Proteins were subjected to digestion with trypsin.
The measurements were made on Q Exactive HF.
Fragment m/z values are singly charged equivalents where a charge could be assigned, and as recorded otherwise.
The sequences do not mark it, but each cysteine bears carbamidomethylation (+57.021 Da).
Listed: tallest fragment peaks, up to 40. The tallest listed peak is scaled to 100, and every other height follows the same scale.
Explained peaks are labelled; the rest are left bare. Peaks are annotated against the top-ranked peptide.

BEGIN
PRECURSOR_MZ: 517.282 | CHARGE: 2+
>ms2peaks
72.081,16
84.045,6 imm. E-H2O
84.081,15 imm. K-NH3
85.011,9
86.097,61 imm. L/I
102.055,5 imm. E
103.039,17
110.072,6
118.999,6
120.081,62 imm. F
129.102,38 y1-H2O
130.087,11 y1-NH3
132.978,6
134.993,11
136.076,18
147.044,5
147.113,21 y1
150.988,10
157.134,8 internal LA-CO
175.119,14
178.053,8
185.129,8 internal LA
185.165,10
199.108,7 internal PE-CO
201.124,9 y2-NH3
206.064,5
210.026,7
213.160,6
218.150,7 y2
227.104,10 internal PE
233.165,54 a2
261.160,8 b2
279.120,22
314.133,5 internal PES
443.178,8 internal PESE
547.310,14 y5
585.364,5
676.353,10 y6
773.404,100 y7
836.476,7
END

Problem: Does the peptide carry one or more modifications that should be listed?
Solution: No, there is none to report.

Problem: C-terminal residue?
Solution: K = lysine.

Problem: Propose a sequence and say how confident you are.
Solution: FLPESELAK 99%